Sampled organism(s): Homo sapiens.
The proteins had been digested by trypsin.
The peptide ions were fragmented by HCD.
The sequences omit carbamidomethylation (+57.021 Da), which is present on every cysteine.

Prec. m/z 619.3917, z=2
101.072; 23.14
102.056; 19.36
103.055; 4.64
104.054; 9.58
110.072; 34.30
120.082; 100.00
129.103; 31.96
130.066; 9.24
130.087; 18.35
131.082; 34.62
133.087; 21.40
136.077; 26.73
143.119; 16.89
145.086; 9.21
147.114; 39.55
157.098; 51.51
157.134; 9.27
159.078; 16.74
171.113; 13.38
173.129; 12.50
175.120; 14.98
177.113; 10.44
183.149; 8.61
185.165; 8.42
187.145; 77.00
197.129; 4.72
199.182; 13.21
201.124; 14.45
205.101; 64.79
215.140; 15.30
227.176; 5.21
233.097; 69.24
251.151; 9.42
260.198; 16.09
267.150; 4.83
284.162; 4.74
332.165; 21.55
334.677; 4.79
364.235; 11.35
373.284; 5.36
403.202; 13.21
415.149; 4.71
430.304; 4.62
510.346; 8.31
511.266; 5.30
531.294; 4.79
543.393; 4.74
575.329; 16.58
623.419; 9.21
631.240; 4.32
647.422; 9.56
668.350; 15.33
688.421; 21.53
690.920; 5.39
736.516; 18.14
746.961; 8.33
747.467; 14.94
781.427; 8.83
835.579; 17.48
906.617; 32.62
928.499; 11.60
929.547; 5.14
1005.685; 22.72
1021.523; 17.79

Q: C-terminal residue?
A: That is lysine (K).

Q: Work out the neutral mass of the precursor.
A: Computed: 1236.769 Da. Method: (m/z − 1.00728) × 2.

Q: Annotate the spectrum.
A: {"Imm-M": 104.054, "Imm-H": 110.072, "y1-H2O": 129.103, "y1-NH3": 130.087, "y1": 147.114, "a2": 205.101, "b2": 233.097, "y2": 260.198, "b3": 332.165, "internal ILH": 364.235, "y3": 373.284, "b4": 403.202, "y4": 510.346, "y6": 736.516, "y7": 835.579, "y8": 906.617, "y9": 1005.685}

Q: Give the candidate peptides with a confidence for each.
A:
1) TMVAVILHLLK (confidence 0.99)